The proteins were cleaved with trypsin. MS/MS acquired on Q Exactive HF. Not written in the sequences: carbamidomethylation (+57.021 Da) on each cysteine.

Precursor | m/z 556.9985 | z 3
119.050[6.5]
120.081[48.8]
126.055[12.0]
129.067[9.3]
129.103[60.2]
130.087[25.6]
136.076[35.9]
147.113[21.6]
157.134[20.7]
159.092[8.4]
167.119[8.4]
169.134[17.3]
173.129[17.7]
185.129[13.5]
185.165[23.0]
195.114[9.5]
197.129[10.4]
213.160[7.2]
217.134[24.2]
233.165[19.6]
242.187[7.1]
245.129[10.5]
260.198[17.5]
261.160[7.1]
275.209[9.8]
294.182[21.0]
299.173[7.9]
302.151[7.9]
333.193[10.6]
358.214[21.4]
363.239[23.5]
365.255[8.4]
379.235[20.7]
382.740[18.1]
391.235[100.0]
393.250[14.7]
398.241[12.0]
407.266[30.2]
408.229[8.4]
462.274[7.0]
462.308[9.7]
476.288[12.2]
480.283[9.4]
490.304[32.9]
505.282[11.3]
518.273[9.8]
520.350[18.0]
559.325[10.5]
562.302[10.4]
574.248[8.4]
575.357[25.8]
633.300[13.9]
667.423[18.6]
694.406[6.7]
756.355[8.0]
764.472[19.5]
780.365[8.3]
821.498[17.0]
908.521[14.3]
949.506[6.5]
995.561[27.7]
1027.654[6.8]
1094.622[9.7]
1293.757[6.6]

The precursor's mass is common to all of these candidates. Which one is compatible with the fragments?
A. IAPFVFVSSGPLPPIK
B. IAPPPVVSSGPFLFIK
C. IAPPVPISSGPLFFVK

B

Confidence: almost certain
Marked peaks: 120.081 Imm-F; 129.103 y1-H2O; 130.087 y1-NH3; 147.113 y1; 157.134 a2; 167.119 b2-H2O; 185.129 b2; 242.187 y2-H2O; 260.198 y2; 294.182 int. PPV; 302.151 int. GPF; 358.214 int. PFL; 379.235 b4; 382.740 y6 2+; 391.235 int. PPPV; 393.250 int. PPVV; 407.266 y3; 408.229 int. FLF; 476.288 b5; 480.283 int. PPVVS; 490.304 int. PPPVV; 505.282 int. PFLF; 520.350 y4; 575.357 b6; 667.423 y5; 694.406 y13 2+; 764.472 y6; 821.498 y7; 908.521 y8; 995.561 y9; 1094.622 y10